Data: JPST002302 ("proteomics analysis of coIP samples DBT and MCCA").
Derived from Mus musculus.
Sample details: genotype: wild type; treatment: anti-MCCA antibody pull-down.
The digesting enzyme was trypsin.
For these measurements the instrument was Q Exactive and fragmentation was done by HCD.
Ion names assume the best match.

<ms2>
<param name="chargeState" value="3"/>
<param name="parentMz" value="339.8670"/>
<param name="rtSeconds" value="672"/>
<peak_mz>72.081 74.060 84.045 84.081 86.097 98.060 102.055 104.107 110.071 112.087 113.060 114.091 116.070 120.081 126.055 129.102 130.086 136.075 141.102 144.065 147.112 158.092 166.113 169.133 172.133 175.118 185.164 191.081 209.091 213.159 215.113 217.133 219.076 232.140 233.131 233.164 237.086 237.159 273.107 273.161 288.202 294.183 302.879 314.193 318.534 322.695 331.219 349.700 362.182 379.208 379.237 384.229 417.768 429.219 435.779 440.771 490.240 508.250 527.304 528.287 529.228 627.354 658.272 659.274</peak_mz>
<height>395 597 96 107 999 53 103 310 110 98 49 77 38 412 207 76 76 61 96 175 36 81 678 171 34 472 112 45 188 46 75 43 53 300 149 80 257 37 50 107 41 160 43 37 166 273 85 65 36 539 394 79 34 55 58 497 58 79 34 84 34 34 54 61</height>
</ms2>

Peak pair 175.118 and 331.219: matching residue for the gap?
The observed gap, 156.101, agrees with the residue mass of arginine (R), 156.101.

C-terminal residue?
It is arginine (R).

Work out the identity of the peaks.
72.08  immonium V
86.10  immonium L/I
112.09  immonium R-NH3
158.09  y1-NH3
166.11  y2(2+)
175.12  y1
215.11  y3-NH3(2+)
233.13  a2
273.16  y4(2+)
314.19  y2-NH3
318.53  precursor-CH4SO(3+)
322.70  y5(2+)
331.22  y2
379.24  y6(2+)
429.22  y3-NH3
435.78  y7(2+)
527.30  y4-H2O
528.29  y4-NH3
627.35  y5-NH3

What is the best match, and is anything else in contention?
{"M[Oxidation]ILVVDRR": "99%"}